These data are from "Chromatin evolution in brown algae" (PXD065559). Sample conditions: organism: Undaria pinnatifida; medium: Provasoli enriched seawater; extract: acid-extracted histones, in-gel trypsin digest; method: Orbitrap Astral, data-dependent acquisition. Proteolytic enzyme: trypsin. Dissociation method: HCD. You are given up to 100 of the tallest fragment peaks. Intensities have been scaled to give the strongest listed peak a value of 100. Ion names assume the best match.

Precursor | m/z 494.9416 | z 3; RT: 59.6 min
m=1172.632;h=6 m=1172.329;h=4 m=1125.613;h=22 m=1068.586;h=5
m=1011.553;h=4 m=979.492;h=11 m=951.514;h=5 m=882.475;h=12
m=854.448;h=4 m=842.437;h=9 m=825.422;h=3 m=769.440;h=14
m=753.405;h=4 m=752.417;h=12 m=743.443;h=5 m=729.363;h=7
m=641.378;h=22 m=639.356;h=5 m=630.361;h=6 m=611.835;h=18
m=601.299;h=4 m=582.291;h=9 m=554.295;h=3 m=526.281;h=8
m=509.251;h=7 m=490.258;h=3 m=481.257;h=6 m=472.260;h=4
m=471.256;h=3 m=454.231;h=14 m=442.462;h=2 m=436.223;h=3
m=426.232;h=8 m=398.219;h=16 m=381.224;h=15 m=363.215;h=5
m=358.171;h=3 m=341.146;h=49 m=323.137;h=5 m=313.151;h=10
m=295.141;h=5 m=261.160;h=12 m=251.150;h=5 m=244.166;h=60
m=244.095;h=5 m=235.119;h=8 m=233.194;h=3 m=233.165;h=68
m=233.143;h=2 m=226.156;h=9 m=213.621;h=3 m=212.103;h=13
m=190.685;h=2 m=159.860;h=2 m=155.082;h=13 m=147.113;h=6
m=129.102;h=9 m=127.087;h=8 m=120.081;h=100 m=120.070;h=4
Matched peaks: y1 +K 147.113, y2 +P 244.166, y3 +H 381.224, y5 +FL 641.378, y6 +Q 769.440, y8 +EI 1011.553, y9 +G 1068.586, y10 +G 1125.613, y11^2 +P 611.835, b2 +IF 261.160, b5 +PGG 472.260, b6 +E 601.299, b8 +IQ 842.437, y1-H2O 129.102, y2-H2O 226.156, y3-H2O 363.215, y6-NH3 752.417, y9-NH3^2 526.281, y10-H2O^2 554.295, b8-NH3 825.422, a2 233.165, internal PG-CO 127.087, internal PG 155.082, internal PGG 212.103, internal HP 235.119, internal GGE 244.095, internal LH 251.150, internal PGGE 341.146, internal FLH 398.219, internal PGGEI 454.231, internal PGGEIQ 582.291, imm. F 120.081
Proposed sequence: IFPGGEIQFLHPK
Certainty: confident, 99%
Theoretical neutral mass: 1481.8031 Da | Error: -0.1 ppm | Share of listed intensity explained: 80% | Observed mass: 1481.803 Da | Order not fixed by the main ion series: I1-F2, F9-L10